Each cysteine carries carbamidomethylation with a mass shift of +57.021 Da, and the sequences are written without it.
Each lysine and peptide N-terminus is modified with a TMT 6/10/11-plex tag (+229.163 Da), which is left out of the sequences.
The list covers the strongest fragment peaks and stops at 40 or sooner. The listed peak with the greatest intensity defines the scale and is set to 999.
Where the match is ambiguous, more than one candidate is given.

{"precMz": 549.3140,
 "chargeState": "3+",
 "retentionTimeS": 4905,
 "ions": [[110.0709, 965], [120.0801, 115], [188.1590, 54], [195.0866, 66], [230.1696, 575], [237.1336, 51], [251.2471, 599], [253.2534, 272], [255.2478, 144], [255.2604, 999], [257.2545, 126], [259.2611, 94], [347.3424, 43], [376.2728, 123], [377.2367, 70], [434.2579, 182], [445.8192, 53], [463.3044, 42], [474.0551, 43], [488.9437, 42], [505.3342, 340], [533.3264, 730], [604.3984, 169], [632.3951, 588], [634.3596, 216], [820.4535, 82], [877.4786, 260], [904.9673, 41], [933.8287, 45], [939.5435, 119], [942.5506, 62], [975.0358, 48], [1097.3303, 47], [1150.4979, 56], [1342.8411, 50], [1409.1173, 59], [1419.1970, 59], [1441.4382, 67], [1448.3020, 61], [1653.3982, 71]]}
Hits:
#1 FGVVHGSVEEK | 0.99
Modified residues: only the fixed ones | Molecular formula: C69[13C]8H122N16[15N]2O21 | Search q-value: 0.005 | Protein match: Coactosin-like protein (MGAL_10B065648, A0A8B6FSW2) | Protein's organism: Mytilus galloprovincialis | Residues whose order the peaks leave open: S7-V8
Fragment annotation: 110.0709 (imm. H) | 533.3264 (b3) | 632.3951 (b4) | 230.1696 (cleaved tag) | 505.3342 (a3) | 877.4786 (y6) | 634.3596 (y3) | 434.2579 (b2) | 604.3984 (a4) | 376.2728 (y1) | 120.0801 (imm. F) | 820.4535 (y5) | 377.2367 (b1) | 195.0866 (internal-HG) | 237.1336 (internal-VH)

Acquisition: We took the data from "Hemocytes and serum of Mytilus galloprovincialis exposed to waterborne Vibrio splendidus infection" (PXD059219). Sampled organism(s): Mytilus galloprovincialis. Sample details: run type: fraction series; material: hemocytes; tmt mix: 5 control and 5 Vibrio splendidus infected pools; fraction: high pH fraction 7. Proteins were digested with trypsin. Which instrument? LTQ Orbitrap Elite.